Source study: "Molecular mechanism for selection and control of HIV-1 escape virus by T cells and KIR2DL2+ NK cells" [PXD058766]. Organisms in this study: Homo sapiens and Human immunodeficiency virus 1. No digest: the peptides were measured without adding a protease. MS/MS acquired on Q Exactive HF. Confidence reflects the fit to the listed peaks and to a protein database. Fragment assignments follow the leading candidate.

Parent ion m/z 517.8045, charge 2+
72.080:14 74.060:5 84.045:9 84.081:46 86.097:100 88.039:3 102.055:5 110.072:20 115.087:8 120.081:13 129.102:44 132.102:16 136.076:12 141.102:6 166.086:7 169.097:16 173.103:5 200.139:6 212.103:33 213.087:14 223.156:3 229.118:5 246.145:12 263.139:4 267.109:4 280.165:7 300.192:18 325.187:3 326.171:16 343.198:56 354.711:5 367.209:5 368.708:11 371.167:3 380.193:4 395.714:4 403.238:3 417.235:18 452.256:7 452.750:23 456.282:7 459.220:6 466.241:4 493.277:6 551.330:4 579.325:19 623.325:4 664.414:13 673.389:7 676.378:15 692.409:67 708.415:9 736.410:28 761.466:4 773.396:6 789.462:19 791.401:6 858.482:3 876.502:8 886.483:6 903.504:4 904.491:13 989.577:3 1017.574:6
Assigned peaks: 132.102: y1 +L | 246.145: y2 +N | 343.198: y3 +P | 456.282: y4 +L | 200.139: b2 +KA | 466.241: b4 +HE | 579.325: b5 +I | 692.409: b6 +L | 789.462: b7 +P | 903.504: b8 +N | 452.256: b8 2+ | 229.118: y2-NH3 | 325.187: y3-H2O | 326.171: y3-NH3 | 886.483: b8-NH3 | 551.330: a5 | 664.414: a6 | 761.466: a7 | 212.103: internal-PN | 267.109: internal-HE | 380.193: internal-HEI | 493.277: internal-HEIL | 84.045: immonium E-H2O | 84.081: immonium K-NH3 | 86.097: immonium L/I | 102.055: immonium E | 110.072: immonium H
Candidates:
  KAHEILPNL (99%)
PTMs: none; Calculated monoisotopic mass: 1033.5920 Da; Mass error: +2.3 ppm; Matched intensity: 57%; Bond coverage: 6 of 8; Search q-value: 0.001; From protein: T-complex protein 1 subunit theta (CCT8, P50990); Position in protein: 138-146; Species: Homo sapiens; Observed mass: 1033.594 Da; Stretches of unproven order: K1-A2, H3-E4